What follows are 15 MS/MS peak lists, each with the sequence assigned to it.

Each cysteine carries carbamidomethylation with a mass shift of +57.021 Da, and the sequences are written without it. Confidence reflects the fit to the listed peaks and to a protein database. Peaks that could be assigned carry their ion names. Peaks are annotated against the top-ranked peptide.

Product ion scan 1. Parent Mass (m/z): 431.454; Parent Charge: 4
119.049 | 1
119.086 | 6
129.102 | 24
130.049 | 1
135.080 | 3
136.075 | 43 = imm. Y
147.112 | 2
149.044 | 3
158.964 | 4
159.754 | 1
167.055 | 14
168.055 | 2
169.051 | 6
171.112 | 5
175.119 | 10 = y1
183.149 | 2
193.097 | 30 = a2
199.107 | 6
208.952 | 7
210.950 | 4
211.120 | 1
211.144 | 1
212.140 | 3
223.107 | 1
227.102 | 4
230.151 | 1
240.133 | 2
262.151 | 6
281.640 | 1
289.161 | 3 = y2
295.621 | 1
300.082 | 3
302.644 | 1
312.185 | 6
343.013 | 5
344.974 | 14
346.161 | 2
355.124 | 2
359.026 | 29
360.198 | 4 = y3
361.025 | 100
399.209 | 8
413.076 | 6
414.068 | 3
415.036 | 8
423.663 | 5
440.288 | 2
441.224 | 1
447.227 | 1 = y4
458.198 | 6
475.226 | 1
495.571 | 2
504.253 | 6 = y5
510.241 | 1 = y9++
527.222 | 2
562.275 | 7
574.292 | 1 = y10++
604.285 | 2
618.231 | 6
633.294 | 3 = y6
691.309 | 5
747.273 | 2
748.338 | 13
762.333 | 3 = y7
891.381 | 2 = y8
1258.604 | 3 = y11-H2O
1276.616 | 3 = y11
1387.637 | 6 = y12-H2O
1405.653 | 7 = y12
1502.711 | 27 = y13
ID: GYPEEKKEEEGSANR
How sure: 0.99
Other possibilities: -

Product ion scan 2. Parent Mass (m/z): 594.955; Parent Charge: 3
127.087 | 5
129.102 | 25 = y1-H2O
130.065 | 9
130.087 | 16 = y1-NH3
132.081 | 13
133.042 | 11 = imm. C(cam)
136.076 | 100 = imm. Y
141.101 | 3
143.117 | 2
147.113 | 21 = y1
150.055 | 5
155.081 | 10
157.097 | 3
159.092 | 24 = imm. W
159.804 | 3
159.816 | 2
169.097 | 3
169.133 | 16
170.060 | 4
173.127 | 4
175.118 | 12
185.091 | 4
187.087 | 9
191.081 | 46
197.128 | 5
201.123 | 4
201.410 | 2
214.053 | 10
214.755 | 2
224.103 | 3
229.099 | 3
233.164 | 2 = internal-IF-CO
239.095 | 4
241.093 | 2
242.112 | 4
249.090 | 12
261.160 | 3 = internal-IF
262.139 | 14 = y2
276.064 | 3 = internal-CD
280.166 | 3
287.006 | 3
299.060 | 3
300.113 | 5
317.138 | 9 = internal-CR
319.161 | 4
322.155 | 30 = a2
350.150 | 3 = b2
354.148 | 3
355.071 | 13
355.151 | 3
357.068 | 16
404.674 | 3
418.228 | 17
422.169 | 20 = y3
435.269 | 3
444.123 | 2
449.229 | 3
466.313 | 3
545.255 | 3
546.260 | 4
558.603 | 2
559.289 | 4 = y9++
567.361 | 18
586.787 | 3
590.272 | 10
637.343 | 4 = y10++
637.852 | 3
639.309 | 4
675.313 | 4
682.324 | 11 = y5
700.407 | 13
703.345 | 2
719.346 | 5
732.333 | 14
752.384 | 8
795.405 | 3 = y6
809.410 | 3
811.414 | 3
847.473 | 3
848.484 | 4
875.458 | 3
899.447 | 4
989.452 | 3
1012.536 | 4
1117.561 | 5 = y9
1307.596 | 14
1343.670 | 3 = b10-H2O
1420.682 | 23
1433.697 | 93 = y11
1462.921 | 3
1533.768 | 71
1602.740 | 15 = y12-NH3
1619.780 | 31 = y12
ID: YWCRPPQIFLCDK
How sure: 0.99
Other possibilities: -

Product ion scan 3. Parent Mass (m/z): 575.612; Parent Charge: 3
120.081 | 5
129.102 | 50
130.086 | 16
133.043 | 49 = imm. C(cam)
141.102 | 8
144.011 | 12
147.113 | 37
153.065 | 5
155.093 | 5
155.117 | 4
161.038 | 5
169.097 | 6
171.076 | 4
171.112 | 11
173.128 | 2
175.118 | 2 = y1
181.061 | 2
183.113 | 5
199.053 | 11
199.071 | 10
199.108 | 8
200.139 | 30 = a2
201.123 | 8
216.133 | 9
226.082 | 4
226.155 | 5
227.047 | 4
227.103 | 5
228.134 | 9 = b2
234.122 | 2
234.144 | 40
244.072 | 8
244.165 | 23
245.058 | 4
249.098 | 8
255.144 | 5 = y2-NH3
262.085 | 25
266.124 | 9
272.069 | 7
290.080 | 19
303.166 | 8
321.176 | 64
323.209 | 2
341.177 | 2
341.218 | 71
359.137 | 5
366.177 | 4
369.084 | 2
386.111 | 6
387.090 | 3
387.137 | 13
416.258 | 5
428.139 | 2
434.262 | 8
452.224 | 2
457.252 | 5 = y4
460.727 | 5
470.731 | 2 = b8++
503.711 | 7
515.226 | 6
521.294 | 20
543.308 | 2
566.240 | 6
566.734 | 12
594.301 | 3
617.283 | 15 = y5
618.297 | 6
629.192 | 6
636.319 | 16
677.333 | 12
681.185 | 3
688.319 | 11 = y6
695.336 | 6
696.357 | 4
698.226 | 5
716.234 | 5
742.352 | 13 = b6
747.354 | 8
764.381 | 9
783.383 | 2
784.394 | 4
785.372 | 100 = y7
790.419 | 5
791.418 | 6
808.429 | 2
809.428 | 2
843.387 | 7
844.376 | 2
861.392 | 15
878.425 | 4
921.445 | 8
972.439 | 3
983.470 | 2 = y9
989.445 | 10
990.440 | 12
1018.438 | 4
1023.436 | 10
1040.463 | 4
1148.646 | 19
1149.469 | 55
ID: NIKPECPTPACGQPR
How sure: 0.99
Other possibilities: -

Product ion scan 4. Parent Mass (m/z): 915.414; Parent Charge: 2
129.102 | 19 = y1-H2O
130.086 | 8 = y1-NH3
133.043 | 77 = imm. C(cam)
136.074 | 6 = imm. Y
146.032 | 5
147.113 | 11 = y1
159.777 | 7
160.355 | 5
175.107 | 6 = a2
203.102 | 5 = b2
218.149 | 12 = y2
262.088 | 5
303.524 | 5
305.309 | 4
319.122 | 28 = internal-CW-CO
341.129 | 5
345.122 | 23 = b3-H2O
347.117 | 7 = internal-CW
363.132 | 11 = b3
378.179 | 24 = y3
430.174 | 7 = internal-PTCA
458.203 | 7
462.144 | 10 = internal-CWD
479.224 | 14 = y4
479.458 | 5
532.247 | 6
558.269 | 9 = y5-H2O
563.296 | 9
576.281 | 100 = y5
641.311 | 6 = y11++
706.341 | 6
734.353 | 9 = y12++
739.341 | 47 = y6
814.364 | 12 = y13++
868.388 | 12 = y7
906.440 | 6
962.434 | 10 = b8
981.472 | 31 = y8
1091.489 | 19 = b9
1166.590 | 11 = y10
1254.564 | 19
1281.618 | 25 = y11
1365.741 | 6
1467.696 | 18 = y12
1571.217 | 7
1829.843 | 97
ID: TTCWDGKLEYPTCAK
How sure: 0.99
Other possibilities: -

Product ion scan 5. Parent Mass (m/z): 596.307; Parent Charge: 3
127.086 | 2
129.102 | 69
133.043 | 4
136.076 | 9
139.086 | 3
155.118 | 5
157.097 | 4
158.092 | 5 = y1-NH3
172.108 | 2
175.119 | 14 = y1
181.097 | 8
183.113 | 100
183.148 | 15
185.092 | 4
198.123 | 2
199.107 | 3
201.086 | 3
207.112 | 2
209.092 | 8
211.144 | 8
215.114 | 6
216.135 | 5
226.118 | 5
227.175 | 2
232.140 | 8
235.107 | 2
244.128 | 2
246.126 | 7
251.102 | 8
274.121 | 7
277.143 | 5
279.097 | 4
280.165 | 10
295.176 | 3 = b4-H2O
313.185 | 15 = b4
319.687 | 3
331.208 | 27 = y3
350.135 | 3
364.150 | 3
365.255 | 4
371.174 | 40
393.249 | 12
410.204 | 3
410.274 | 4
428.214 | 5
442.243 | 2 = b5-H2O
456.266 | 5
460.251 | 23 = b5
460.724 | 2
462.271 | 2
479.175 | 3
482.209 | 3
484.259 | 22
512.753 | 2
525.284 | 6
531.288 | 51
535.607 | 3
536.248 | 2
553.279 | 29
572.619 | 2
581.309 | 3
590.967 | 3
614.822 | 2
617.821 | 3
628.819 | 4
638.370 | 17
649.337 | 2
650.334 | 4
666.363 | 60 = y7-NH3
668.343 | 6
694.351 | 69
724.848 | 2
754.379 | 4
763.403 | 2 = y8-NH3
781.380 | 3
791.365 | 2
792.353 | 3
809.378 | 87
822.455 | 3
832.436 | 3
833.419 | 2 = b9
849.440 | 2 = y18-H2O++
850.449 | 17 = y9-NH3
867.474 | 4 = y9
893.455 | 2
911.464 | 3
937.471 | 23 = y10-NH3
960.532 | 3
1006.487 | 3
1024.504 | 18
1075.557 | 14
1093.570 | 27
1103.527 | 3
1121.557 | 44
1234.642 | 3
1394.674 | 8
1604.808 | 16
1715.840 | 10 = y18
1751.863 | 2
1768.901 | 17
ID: AGLAFTNSASSPPSAPGVR
How sure: 0.90
Other possibilities: -

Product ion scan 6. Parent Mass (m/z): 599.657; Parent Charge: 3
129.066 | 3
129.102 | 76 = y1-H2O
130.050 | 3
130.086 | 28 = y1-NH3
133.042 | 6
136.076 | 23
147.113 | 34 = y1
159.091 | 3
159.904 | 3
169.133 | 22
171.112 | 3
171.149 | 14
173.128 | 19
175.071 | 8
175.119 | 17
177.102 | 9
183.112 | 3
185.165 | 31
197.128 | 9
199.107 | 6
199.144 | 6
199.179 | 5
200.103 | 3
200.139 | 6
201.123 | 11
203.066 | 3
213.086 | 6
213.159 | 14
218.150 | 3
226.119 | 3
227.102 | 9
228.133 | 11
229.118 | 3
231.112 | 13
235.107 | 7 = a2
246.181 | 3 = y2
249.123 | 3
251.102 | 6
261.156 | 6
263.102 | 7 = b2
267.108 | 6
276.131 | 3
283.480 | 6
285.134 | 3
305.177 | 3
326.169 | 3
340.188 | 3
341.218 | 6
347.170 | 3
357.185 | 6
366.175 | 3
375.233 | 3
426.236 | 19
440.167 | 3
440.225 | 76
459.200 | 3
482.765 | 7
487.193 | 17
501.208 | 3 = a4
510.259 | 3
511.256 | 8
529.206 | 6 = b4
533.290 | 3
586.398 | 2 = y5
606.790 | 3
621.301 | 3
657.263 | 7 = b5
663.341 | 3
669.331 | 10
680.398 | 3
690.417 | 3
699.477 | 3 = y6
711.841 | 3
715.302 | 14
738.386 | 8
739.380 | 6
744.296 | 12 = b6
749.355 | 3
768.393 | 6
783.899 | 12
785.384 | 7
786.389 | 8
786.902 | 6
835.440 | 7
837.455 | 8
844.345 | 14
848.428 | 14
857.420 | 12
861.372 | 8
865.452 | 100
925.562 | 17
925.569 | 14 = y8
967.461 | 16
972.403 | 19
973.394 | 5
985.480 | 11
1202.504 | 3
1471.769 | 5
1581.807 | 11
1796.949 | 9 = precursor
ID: FDEHQSKPEILNLVK
How sure: 0.90
Other possibilities: -

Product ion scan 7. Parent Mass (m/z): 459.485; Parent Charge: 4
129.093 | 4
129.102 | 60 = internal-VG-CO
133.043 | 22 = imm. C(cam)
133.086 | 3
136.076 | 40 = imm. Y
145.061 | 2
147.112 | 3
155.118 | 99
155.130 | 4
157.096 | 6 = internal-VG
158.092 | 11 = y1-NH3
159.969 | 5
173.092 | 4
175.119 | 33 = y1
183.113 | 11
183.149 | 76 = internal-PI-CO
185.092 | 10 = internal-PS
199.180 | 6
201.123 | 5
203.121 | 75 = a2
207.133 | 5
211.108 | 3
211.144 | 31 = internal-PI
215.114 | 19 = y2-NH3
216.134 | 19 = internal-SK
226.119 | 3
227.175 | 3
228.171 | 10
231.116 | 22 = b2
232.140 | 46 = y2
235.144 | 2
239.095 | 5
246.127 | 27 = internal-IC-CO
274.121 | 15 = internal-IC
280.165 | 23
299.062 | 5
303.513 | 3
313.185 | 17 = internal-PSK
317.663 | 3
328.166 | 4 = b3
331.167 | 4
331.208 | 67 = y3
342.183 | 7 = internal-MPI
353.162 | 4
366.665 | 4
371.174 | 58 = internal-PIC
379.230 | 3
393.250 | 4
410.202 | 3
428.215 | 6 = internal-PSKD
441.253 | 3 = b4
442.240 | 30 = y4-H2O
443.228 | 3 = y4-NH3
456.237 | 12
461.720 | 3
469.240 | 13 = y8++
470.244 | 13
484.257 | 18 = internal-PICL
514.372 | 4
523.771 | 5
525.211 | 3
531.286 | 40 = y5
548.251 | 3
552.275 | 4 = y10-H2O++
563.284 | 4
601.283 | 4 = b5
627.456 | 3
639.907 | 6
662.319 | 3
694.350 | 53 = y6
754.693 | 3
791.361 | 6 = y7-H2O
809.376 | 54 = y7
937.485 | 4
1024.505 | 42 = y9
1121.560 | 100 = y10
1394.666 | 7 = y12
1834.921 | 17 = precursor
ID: VMPICLPSKDYAEVGR
How sure: 0.99
Other possibilities: -

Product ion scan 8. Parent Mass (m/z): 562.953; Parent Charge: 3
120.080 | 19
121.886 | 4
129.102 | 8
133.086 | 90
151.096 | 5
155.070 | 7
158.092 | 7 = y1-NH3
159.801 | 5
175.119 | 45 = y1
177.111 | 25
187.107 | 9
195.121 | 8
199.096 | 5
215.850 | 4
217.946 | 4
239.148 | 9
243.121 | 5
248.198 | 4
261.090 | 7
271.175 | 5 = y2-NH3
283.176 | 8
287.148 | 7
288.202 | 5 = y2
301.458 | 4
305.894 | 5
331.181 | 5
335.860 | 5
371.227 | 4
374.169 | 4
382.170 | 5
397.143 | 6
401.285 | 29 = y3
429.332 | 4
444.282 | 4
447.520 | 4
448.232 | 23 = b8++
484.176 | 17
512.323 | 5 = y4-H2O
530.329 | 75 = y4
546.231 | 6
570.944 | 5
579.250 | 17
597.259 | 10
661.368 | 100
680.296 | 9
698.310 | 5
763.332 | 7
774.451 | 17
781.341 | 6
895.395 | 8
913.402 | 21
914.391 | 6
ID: [-17.0265]-QAELDRKAM[+15.9949]DELLR
How sure: 0.90
Other possibilities: -

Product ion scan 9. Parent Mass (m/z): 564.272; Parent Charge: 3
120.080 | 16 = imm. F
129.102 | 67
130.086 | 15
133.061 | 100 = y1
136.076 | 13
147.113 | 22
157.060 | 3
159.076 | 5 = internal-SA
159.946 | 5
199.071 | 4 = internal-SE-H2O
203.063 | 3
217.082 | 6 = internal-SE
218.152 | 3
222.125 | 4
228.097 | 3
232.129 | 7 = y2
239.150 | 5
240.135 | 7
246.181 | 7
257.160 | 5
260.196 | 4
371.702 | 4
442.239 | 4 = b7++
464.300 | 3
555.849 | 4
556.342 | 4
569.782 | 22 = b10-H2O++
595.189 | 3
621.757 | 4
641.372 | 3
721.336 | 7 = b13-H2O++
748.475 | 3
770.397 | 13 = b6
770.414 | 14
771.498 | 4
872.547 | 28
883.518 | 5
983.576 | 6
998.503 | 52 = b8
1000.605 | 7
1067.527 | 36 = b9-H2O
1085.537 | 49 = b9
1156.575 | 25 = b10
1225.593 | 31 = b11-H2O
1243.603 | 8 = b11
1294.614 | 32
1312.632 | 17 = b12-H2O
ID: FRISHELDSASSEVN
How sure: 0.99
Other possibilities: -

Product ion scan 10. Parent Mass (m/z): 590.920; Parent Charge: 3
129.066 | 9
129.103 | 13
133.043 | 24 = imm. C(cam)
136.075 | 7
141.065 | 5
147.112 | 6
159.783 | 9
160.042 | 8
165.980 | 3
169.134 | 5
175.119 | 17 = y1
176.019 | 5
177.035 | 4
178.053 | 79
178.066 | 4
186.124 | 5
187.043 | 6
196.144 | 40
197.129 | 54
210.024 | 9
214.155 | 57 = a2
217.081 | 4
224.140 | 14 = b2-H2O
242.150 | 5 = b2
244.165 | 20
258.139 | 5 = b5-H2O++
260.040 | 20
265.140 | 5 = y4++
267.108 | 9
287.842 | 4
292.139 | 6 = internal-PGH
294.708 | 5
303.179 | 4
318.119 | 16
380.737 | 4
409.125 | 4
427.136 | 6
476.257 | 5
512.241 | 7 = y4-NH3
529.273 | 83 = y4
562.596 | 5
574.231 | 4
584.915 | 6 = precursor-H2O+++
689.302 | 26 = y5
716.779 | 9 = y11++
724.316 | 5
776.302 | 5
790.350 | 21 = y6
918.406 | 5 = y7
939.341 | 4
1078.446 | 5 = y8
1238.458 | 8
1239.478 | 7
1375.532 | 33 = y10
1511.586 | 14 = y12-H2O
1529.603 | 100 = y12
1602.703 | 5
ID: QLPGHCCQTCPQER
How sure: 0.99
Other possibilities: -

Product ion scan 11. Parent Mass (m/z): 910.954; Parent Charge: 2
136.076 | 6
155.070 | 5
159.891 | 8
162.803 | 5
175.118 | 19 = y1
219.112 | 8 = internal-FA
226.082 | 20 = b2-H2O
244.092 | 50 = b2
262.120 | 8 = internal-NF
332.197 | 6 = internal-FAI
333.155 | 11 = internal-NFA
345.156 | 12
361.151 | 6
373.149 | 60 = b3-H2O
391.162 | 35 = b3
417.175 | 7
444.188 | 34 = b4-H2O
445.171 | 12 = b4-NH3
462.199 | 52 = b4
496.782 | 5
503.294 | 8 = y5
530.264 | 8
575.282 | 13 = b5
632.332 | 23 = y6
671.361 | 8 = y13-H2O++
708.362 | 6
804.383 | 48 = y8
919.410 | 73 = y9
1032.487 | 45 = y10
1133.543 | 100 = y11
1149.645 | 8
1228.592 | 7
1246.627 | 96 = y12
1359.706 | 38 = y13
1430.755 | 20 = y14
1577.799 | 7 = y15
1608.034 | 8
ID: ENFAILTIDGDEASAVR
How sure: 0.99
Other possibilities: -

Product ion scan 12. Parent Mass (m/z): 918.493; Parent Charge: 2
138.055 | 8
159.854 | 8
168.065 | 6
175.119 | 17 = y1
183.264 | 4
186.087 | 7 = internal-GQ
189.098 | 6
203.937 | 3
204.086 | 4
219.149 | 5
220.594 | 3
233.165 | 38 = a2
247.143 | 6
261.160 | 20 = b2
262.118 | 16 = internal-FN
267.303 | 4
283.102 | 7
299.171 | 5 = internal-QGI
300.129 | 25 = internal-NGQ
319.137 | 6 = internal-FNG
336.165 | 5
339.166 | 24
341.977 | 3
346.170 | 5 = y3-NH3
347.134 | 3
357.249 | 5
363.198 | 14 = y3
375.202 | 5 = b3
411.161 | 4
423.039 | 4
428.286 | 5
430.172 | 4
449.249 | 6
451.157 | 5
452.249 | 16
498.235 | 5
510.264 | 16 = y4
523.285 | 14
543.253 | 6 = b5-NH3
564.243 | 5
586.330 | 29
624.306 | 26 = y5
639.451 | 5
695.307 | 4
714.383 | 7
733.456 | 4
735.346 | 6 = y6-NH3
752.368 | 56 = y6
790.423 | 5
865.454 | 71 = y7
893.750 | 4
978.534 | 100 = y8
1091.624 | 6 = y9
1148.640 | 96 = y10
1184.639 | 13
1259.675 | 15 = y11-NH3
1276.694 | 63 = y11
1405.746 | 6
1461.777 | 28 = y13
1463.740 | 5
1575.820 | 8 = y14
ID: LFNGQQGIIIQNFSTR
How sure: 0.99
Other possibilities: -

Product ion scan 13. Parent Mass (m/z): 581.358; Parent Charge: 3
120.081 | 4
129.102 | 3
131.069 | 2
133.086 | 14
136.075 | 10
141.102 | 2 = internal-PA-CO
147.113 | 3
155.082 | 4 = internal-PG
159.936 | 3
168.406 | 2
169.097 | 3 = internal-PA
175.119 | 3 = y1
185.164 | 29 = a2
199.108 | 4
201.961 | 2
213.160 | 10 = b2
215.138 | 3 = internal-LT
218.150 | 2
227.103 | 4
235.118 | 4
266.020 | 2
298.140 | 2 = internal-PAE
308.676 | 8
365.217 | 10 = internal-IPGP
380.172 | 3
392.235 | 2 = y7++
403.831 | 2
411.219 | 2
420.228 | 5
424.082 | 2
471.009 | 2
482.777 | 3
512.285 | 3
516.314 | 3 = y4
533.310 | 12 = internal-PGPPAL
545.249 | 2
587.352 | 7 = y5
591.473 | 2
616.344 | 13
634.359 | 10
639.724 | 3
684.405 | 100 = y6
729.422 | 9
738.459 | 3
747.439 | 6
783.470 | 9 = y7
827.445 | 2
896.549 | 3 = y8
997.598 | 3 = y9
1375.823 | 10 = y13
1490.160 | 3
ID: VIPGPPALTLVPAELVR
How sure: 0.99
Other possibilities: -

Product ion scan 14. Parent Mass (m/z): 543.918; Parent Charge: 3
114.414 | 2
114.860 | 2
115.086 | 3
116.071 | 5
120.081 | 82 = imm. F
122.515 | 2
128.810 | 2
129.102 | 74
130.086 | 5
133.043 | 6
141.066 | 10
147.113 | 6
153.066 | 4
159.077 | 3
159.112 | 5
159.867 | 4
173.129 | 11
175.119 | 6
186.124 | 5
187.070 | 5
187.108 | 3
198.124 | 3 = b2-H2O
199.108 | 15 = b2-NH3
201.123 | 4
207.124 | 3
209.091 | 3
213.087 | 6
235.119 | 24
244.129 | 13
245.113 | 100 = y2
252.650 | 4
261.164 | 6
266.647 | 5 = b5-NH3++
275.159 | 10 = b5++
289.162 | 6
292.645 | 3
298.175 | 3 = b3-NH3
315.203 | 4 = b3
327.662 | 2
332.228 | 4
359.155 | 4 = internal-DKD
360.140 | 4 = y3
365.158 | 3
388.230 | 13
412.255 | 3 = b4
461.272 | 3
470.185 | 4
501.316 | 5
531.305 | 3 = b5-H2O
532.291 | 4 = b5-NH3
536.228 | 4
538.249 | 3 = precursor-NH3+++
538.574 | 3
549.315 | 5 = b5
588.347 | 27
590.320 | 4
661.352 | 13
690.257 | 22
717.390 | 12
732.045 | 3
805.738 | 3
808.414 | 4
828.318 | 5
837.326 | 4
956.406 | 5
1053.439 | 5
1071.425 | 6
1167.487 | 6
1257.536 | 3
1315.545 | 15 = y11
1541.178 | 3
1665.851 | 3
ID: KSVPHFSDEDKDPE
How sure: 0.90
Other possibilities: -

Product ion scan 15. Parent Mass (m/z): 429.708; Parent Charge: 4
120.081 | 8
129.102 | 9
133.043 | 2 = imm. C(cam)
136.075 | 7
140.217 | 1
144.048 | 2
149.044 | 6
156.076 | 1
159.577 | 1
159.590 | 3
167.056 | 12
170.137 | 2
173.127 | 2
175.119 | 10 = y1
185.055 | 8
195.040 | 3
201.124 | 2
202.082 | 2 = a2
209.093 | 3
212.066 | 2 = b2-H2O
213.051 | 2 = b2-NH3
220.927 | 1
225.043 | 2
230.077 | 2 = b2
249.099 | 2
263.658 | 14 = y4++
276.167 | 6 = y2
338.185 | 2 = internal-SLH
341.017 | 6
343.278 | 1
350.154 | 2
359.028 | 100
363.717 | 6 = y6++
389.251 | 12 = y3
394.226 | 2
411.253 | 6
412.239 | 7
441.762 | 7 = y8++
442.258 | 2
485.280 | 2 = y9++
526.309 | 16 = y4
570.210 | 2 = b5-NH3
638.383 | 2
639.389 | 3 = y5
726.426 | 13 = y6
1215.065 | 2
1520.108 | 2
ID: DNNKDCSGVSLHLTR
How sure: 0.99
Other possibilities: -

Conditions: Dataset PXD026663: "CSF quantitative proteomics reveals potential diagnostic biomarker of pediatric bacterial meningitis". In terms of species, the sample is from Homo sapiens. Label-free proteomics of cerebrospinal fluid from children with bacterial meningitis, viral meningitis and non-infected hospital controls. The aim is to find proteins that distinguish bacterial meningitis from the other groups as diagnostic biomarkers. enzyme=trypsin. The mass spectrometer used for acquisition was Q Exactive. These are deconvoluted peaks, so an ion of higher charge, the precursor included, can appear at its 1+ m/z.